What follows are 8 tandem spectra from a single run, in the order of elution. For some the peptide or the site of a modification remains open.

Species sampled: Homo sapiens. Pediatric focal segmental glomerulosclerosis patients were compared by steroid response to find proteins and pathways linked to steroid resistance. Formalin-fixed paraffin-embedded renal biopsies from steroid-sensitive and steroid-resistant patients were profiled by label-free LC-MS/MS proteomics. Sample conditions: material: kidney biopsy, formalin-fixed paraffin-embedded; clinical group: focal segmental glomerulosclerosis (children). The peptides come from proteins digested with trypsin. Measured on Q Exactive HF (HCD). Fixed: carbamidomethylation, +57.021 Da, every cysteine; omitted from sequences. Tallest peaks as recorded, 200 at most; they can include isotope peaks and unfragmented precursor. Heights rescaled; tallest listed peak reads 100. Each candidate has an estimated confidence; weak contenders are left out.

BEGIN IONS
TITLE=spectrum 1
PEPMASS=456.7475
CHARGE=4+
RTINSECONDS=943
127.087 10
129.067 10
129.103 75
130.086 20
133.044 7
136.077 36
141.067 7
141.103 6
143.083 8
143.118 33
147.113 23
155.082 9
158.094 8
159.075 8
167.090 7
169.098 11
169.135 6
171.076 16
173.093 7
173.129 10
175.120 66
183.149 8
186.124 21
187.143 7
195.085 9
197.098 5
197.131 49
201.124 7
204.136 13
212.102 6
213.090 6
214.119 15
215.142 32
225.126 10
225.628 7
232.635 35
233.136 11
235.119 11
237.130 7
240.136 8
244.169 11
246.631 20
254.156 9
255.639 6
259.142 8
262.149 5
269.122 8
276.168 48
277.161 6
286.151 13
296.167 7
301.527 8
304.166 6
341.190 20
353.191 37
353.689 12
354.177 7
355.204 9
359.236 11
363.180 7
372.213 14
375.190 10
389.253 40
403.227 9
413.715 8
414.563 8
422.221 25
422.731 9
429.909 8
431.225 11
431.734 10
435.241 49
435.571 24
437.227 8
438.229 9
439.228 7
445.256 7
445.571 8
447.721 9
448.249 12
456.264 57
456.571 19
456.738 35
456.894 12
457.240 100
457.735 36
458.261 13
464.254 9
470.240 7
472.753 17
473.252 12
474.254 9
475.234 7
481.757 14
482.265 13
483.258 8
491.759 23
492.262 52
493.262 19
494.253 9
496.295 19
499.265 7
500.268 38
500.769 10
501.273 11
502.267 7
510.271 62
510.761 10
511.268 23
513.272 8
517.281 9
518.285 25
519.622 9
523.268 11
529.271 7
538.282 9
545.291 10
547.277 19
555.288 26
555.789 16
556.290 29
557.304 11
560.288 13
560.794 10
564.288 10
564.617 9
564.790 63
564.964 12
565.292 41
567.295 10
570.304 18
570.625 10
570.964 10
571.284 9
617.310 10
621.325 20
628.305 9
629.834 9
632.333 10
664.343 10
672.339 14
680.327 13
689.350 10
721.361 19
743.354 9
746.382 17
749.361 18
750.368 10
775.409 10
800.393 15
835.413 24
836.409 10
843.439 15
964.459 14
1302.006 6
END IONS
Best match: no confident match

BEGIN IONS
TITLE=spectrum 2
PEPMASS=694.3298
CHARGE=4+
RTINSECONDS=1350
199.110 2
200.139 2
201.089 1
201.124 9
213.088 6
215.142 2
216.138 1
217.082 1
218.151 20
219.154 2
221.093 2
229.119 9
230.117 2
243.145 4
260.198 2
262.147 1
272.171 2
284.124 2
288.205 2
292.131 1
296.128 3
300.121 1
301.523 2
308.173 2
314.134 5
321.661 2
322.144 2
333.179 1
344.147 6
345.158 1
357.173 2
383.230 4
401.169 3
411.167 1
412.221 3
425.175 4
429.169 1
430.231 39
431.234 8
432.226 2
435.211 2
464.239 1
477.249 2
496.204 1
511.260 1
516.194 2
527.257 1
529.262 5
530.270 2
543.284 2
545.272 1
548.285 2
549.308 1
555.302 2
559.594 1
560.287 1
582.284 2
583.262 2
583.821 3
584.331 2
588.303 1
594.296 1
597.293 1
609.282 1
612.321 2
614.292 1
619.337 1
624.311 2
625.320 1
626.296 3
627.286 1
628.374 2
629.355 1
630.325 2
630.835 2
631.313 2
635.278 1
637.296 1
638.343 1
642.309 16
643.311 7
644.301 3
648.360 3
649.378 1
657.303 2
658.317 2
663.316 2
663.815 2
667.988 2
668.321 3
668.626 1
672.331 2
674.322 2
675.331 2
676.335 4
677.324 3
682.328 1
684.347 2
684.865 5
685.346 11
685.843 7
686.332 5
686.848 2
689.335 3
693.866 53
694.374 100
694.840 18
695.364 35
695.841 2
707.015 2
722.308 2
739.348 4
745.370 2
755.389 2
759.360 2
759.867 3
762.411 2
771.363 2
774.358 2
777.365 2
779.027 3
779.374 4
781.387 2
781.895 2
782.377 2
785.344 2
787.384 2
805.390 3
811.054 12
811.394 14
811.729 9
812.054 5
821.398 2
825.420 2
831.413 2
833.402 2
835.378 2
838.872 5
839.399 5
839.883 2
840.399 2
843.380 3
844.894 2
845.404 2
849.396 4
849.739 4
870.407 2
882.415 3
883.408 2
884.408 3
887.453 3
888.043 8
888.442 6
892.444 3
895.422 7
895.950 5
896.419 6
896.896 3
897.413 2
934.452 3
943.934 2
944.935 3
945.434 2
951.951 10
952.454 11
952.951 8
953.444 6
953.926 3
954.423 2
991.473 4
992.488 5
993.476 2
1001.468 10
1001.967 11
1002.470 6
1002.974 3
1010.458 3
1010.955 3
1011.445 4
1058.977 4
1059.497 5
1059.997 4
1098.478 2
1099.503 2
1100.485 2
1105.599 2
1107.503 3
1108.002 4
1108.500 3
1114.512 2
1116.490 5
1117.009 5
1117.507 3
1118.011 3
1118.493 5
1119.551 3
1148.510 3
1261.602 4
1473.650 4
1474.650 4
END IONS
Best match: IDDPTDSKPEDWDK[Methyl]PEHIPDPDAK (0.65); or IDDPTDSKPEDWDKPE[Methyl]HIPDPDAK (0.20)
Annotation under the best match: y2-H2O at 200.139; a2 at 201.124; y2 at 218.151; y2 isotope at 219.154; b2 at 229.119; PDA internal at 284.124; DPT internal at 314.134; y6²⁺ at 321.661; y3 at 333.179; b3 at 344.147; PTDS internal at 401.169; y4-H2O at 412.221; y4 at 430.231; y4 isotope at 431.234; PEHI internal at 477.249; PDPDA internal at 496.204; y9²⁺ at 511.260; PTDSK internal at 529.262; PTDSK internal isotope at 530.270; y11²⁺ at 630.835; y22⁴⁺ at 637.296; y6 at 642.309; y6 isotope at 643.311; y7 at 755.389; y13²⁺ at 781.387; y13²⁺ isotope at 781.895; PEDWDK[Methyl] internal at 785.344; y21³⁺ at 811.054; y21³⁺ isotope at 811.394; y21³⁺ 2nd isotope at 811.729; y22³⁺ at 849.396; y8 at 892.444; y16²⁺ at 951.951; y16²⁺ isotope at 952.454; y16²⁺ 2nd isotope at 952.951; b17²⁺ at 1010.458; b17²⁺ isotope at 1010.955; y18²⁺ at 1059.497; y18²⁺ isotope at 1059.997

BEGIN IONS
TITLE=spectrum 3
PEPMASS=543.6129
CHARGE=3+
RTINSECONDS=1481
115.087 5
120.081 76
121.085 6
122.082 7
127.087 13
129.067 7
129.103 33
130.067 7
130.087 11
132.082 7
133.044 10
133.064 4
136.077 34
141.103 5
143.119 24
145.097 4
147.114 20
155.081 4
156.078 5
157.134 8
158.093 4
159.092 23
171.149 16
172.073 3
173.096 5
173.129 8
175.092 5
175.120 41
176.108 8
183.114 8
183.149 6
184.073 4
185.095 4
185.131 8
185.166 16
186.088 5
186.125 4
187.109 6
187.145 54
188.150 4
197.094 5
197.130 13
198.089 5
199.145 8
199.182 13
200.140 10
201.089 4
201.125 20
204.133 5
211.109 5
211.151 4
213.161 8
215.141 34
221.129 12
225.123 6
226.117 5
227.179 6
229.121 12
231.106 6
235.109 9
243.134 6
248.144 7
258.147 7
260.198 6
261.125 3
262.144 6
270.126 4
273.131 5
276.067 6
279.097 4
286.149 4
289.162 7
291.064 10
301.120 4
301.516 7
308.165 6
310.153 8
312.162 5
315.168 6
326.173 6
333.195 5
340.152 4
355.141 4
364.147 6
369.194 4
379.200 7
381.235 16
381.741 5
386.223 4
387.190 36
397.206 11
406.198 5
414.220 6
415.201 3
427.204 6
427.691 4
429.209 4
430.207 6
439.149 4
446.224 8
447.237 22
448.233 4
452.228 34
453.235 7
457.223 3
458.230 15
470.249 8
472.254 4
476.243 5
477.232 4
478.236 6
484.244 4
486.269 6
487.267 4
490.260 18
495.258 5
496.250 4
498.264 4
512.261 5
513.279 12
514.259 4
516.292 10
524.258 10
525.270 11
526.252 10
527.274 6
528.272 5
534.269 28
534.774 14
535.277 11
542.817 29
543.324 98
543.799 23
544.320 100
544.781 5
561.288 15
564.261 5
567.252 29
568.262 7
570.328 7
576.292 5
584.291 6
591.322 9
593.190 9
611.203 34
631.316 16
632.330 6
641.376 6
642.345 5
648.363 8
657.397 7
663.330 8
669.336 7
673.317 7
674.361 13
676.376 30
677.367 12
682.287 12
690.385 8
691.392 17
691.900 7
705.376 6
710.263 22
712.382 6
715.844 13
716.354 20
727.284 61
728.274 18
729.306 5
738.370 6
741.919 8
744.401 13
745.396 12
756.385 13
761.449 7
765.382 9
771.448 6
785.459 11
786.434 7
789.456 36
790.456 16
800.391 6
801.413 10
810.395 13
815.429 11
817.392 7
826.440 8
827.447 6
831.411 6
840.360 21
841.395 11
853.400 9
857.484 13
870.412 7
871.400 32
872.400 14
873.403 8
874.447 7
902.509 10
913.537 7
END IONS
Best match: VVGK[Methyl]DYLLCDYNR (0.70); or VVGKD[Methyl]YLLCDYNR (0.15)
Annotation under the best match: imm(C(cam)) at 133.044; imm(Y) at 136.077; y1-NH3 at 158.093; a2 at 171.149; y1 at 175.120; b2 at 199.145; y2 at 289.162; GK[Methyl]D internal at 315.168; y5-H2O²⁺ at 355.141; y5²⁺ at 364.147; b7-H2O²⁺ at 386.223; y3 at 452.228; y3 isotope at 453.235; y7²⁺ at 477.232; GK[Methyl]DY internal at 478.236; y4 at 567.252; b6 at 676.376; y5-NH3 at 710.263; y11²⁺ at 715.844; y5 at 727.284; y12-H2O²⁺ at 756.385; y12²⁺ at 765.382; b7-H2O at 771.448; b7 at 789.456; b7 isotope at 790.456; y6 at 840.360

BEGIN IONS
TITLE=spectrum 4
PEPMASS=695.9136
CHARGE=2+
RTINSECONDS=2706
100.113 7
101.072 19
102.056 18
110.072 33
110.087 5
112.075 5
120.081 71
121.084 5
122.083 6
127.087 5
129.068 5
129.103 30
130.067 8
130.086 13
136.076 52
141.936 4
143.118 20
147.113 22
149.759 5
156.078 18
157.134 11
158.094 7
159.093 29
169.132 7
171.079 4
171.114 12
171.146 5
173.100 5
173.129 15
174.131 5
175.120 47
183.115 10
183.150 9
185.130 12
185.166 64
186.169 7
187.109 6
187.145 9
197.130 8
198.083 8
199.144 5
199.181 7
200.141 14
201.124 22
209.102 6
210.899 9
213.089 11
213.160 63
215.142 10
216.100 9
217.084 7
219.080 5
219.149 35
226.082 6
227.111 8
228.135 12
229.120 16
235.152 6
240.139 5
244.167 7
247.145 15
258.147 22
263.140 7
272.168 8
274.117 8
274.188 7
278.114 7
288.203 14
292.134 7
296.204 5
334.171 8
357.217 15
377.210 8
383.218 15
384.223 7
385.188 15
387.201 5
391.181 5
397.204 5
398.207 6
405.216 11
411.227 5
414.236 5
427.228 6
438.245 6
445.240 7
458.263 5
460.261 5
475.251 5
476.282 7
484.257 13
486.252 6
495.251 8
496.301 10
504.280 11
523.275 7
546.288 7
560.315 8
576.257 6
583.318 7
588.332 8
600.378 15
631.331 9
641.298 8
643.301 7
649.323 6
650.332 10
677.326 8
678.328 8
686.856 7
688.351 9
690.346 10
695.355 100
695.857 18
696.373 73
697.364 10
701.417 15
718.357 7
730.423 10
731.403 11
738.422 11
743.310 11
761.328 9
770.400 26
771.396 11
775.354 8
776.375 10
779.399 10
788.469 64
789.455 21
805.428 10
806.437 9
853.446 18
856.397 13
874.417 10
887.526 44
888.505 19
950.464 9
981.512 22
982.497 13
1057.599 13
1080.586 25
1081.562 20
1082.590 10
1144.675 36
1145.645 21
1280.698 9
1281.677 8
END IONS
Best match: VFSGLVSTGLK[Formyl]VR (0.90)
Annotation: imm(F) at 120.081; imm(F) isotope at 121.084; y1-NH3 at 158.094; y1 at 175.120; a2 at 219.149; b2 at 247.145; y2 at 274.188; b3 at 334.171; a5 at 476.282; b5 at 504.280; y5 at 600.378; y6 at 701.417; y7 at 788.469; y8 at 887.526; y11 at 1144.675

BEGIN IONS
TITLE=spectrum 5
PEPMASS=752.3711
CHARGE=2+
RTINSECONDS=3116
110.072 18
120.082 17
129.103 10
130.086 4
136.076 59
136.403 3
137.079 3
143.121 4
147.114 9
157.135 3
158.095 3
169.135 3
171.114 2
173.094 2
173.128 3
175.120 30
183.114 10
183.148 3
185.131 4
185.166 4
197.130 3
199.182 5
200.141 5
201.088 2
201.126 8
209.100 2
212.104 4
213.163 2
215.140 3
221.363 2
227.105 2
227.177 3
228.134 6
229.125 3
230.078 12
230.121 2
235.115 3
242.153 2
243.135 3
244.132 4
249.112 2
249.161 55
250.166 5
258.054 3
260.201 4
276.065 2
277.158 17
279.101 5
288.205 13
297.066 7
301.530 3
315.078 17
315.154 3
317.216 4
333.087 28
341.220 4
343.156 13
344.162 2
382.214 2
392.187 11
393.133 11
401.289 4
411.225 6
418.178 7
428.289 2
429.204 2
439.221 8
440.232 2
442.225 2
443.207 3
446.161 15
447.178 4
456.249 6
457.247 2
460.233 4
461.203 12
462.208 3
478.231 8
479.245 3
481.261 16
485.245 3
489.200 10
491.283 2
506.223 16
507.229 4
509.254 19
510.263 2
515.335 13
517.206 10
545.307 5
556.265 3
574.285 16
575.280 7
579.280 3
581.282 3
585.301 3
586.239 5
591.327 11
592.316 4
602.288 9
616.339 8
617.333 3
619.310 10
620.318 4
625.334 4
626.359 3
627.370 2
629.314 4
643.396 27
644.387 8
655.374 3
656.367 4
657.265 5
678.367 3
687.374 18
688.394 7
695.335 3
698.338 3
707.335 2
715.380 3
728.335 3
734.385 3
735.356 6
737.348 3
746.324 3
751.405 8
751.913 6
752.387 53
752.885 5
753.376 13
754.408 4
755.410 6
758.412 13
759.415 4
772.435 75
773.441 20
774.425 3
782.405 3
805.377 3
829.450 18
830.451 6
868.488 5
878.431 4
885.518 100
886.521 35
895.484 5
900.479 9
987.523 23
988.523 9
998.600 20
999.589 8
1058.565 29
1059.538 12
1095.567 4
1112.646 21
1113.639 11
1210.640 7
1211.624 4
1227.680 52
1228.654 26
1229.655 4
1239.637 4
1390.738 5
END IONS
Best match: [Formyl]-CSGIASAAAAAVEAAR (0.80); or CS[Formyl]GIASAAAAAVEAAR (0.10)
Annotation under the best match: y1 at 175.120; y2-NH3 at 229.125; b2-H2O at 258.054; b2 at 276.065; b3-H2O at 315.078; b3 at 333.087; y4-NH3 at 429.204; b4 at 446.161; b5 at 517.206; y5 at 545.307; b6-H2O at 586.239; y6 at 616.339; b7-H2O at 657.265; y7 at 687.374; b8 at 746.324; y8 at 758.412; y8 isotope at 759.415; y9 at 829.450; y9 isotope at 830.451; y10 at 900.479; y11 at 987.523; y11 isotope at 988.523; y12 at 1058.565; y14-H2O at 1210.640; y14-NH3 at 1211.624; y14 at 1228.654; y14 isotope at 1229.655

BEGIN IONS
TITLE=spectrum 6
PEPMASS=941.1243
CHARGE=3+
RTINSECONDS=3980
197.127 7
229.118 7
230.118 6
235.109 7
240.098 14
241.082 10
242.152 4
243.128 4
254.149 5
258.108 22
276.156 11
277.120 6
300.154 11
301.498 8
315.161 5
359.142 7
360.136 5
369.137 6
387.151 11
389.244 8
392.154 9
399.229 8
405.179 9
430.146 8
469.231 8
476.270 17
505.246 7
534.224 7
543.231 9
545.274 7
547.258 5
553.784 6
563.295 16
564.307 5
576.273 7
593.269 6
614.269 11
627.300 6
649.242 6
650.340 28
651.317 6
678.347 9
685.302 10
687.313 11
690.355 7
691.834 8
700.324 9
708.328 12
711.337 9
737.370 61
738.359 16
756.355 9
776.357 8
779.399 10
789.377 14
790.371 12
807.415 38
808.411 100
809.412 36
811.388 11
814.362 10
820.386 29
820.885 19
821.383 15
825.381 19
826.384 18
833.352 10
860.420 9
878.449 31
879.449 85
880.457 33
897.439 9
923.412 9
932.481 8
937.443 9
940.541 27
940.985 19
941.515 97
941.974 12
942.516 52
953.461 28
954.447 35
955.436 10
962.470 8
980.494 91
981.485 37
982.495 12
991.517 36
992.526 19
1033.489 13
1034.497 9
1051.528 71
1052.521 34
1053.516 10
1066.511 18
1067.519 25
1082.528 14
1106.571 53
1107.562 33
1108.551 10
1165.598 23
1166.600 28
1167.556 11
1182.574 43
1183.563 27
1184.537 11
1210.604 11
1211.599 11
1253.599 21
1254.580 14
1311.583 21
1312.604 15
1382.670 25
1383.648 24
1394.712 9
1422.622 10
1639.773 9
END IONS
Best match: EK[Methyl]LCYVALDFENE[Methyl]MATAASSSSLEK (0.65); or E[Methyl]KLCYVALDFENE[Methyl]MATAASSSSLEK (0.20)
Annotation under the best match: LD internal at 229.118; NE[Methyl]-H2O internal at 240.098; b2-H2O at 254.149; NE[Methyl] internal at 258.108; y2 at 276.156; FE internal at 277.120; ALD internal at 300.154; ENE[Methyl] internal at 387.151; y3 at 389.244; y4 at 476.270; FENE[Methyl] internal at 534.224; b4 at 545.274; b9²⁺ at 553.784; y5 at 563.295; y6 at 650.340; b11²⁺ at 691.834; b5 at 708.328; y14-H2O²⁺ at 711.337; y7 at 737.370; y15-NH3²⁺ at 776.357; b6 at 807.415; y8 at 808.411; y8 isotope at 809.412; b13-H2O²⁺ at 811.388; b13²⁺ at 820.386; b13²⁺ isotope at 820.885; b13²⁺ 2nd isotope at 821.383; b7-H2O at 860.420; b7 at 878.449; y9 at 879.449; y9 isotope at 880.457; y10-H2O at 962.470; y10 at 980.494; b8 at 991.517; b8 isotope at 992.526; y11 at 1051.528; b9 at 1106.571; y12 at 1182.574; b10 at 1253.599; b11 at 1382.670; y14-NH3 at 1422.622; b13 at 1639.773

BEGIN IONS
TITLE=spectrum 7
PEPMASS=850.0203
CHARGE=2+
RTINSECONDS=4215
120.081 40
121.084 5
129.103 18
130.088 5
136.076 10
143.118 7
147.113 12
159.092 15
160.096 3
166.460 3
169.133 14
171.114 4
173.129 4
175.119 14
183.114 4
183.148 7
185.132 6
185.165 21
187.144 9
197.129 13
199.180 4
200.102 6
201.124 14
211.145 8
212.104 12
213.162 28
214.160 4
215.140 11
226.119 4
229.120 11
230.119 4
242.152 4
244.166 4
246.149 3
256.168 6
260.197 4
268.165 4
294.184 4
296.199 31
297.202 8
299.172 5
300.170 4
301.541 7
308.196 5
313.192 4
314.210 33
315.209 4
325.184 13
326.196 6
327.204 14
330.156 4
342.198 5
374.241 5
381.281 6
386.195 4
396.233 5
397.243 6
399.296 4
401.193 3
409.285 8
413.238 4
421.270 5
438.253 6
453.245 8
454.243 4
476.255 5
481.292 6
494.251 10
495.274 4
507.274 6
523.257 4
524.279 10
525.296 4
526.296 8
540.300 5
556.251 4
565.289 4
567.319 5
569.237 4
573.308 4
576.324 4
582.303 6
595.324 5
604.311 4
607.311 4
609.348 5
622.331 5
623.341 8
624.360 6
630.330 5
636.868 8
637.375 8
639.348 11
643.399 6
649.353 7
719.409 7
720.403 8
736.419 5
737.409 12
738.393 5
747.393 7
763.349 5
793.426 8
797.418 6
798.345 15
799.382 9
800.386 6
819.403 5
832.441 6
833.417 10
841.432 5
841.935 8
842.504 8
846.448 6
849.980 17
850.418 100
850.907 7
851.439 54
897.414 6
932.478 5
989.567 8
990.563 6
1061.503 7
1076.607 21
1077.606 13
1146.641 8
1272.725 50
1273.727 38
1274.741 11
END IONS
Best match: LVTLPVSFAQLK[Formyl]NLK (0.90)
Annotation: imm(F) at 120.081; imm(F) isotope at 121.084; y1-H2O at 129.103; y1-NH3 at 130.088; y1 at 147.113; a2 at 185.165; b2 at 213.162; y2 at 260.197; b3-H2O at 296.199; b3-H2O isotope at 297.202; b3 at 314.210; y3 at 374.241; LPVS internal at 397.243; b4-H2O at 409.285; y7-NH3²⁺ at 413.238; y11²⁺ at 636.868; y11²⁺ isotope at 637.375; b13²⁺ at 720.403; y7 at 842.504; y8 at 989.567; y8 isotope at 990.563; y9 at 1076.607; y9 isotope at 1077.606; y11 at 1272.725; y11 isotope at 1273.727; y11 2nd isotope at 1274.741

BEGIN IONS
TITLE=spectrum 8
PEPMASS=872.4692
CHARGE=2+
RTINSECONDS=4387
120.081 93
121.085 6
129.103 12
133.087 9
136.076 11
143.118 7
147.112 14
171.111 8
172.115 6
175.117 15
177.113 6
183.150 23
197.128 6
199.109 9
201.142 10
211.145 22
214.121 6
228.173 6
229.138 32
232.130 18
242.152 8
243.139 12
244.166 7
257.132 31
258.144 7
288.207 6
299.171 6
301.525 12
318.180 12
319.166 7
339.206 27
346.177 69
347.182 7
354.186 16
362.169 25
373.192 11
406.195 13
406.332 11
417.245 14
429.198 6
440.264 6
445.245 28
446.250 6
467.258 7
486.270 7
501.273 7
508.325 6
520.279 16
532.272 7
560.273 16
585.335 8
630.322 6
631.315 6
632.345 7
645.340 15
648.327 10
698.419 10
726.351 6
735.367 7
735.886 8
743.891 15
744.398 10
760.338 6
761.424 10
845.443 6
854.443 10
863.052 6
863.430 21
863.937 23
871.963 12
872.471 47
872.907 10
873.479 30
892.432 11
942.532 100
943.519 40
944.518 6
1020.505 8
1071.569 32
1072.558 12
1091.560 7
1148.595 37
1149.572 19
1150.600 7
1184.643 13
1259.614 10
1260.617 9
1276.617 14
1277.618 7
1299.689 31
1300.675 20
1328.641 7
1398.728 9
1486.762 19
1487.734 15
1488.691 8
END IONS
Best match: [Formyl]-AVFVDLEPTVIDEIR (0.85)
Annotation: imm(F) at 120.081; imm(F) isotope at 121.085; a2 at 171.111; y1 at 175.117; b2 at 199.109; y2 at 288.207; a3 at 318.180; b3 at 346.177; b3 isotope at 347.182; FVD internal at 362.169; y3 at 417.245; b4 at 445.245; b4 isotope at 446.250; y4 at 532.272; b5 at 560.273; y8 at 942.532; y9 at 1071.569; y10 at 1184.643; y11 at 1299.689; y12 at 1398.728